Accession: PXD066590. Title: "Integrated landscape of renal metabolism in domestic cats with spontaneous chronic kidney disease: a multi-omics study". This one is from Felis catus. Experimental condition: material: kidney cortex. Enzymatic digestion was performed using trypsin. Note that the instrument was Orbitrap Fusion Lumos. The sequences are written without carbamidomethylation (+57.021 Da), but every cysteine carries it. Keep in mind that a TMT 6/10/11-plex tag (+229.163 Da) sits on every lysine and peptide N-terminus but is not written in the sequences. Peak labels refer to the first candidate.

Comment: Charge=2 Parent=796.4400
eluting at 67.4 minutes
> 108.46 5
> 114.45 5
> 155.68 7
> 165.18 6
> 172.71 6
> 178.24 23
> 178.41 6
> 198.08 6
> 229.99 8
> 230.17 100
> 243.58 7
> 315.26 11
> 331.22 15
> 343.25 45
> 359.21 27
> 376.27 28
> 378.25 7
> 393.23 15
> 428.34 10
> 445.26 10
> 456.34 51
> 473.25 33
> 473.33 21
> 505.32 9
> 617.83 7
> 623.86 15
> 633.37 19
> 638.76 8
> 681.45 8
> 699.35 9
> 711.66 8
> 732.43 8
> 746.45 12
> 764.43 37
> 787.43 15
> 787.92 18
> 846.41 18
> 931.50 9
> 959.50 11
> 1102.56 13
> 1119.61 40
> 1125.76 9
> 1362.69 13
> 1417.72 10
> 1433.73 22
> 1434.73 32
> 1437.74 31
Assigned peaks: 376.27 -> y1 +K; 505.32 -> y2 +E; 633.37 -> y3 +Q; 746.45 -> y4 +L; 1119.61 -> y7 +PEF; 359.21 -> b1 +E; 473.25 -> b2 +N; 699.35 -> b4 +PE; 846.41 -> b5 +F; 959.50 -> b6 +L; 331.22 -> a1; 445.26 -> a2; 931.50 -> a6; 787.43 -> precursor-18^2; 787.92 -> precursor-17^2; 230.17 -> cleaved tag
What it could be:
1) ENPEFLQEK: 99%
Elemental formula: C66[13C]8H116N14[15N]2O22; Calculated monoisotopic mass: 1590.8659 Da; Precursor mass error: -0.3 ppm; Backbone bonds with an ion: 7 of 8; Source protein: Pitrilysin metalloproteinase 1 (PITRM1, A0ABI7Z466); Order taken from the database: P3-E4